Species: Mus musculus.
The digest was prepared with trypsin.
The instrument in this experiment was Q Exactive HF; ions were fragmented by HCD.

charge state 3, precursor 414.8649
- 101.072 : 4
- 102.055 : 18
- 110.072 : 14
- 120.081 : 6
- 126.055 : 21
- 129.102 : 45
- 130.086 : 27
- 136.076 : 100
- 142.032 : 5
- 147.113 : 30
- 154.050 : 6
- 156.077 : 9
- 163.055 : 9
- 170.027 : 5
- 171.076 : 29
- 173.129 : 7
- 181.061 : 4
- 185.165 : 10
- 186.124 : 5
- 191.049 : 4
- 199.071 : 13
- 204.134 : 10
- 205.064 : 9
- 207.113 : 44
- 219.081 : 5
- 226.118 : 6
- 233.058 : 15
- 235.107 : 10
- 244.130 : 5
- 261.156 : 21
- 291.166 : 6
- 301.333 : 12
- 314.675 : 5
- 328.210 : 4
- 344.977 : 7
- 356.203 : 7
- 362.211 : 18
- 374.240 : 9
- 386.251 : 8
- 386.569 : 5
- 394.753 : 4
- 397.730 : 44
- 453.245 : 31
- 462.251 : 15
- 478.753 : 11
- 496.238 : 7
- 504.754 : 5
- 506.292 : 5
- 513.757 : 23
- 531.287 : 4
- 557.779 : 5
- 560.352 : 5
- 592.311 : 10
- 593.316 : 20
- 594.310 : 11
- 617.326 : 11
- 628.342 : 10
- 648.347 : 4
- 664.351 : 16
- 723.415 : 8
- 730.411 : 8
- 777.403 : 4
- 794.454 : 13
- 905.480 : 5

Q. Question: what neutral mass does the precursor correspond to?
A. That works out to 1241.573 Da: (m/z − 1.00728) × 3.

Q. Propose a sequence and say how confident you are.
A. ESCEAYRLSGK (0.99)

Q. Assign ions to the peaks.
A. 102.06 -> a(1)+, 129.10 -> y(1)-H2O+, 130.09 -> y(1)-NH3+, 136.08 -> Imm-Y, 147.11 -> y(1)+, 163.06 -> int SC-CO, 186.12 -> y(2)-H2O+, 191.05 -> int SC, 199.07 -> b(2)-H2O+, 204.13 -> y(2)+, 205.06 -> int CE-CO, 207.11 -> int AY-CO, 233.06 -> int CE, 235.11 -> int AY, 291.17 -> y(3)+, 362.21 -> y(6)++, 397.73 -> y(7)++, 453.25 -> y(8)-H2O++, 462.25 -> y(8)++, 504.75 -> y(9)-H2O++, 513.76 -> y(9)++, 560.35 -> y(5)+, 723.42 -> y(6)+, 794.45 -> y(7)+, 905.48 -> y(8)-H2O+